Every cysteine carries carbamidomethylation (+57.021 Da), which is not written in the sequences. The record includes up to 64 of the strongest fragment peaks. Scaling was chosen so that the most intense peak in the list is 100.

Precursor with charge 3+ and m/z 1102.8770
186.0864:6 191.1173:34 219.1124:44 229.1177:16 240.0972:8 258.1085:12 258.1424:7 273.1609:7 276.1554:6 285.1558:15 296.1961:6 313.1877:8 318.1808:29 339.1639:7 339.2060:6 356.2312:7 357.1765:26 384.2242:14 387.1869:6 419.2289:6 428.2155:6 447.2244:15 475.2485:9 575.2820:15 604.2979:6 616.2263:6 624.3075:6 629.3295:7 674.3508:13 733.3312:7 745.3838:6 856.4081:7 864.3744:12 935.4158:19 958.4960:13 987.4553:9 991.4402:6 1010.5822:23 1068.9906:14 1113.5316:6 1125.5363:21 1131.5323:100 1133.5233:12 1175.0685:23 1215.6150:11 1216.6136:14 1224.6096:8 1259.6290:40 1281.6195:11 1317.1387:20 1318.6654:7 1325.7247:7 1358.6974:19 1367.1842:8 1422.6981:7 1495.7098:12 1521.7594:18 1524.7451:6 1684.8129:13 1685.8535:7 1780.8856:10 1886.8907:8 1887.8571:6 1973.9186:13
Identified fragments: y2 at 276.1554, y4 at 475.2485, y5 at 604.2979, y6 at 733.3312, y7 at 864.3744, y8 at 935.4158, y10 at 1131.5323, y11 at 1259.6290, y12 at 1358.6974, y13 at 1521.7594, y14 at 1684.8129, y16 at 1886.8907, y17 at 1973.9186, y17++ at 987.4553, y18++ at 1068.9906, y19++ at 1125.5363, y20++ at 1175.0685, y21++ at 1224.6096, y22++ at 1281.6195, y23++ at 1317.1387, b2 at 219.1124, b3 at 318.1808, b4 at 447.2244, b5 at 575.2820, b6 at 674.3508, b7 at 745.3838, b9 at 958.4960, y2-H2O at 258.1424, y3-NH3 at 387.1869, y10-H2O at 1113.5316, y21-H2O++ at 1215.6150, a2 at 191.1173, a4 at 419.2289, int. AN at 186.0864, int. VE at 229.1177, int. EQ-H2O at 240.0972, int. EQ at 258.1085, int. VAN at 285.1558, int. NVV at 313.1877, int. VEQ-H2O at 339.1639, int. VEQ at 357.1765, int. VANV at 384.2242, int. EQVA at 428.2155
Peptide call: AFVEQVANVVLYSSDYYVKPVAMEEAQEK (0.99)
Theoretical neutral mass: 3305.6166 Da; Error: -2.2 ppm; Explained intensity: 80%; Protein match: S-arrestin (SAG, P10523); Protein's organism: Homo sapiens; Order not fixed by the main ion series: A1-F2, S14-D15, P20-V21, A26-Q27, E28-K29

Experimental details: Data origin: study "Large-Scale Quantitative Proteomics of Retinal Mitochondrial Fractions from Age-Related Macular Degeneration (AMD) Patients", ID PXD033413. The sample was sourced from Homo sapiens. Sample details: material: retinal pigment epithelium, organelle-enriched fraction; clinical group: early AMD (Minnesota Grading System stage 2). Cleavage enzyme: trypsin. Note that the instrument was Orbitrap Fusion Lumos.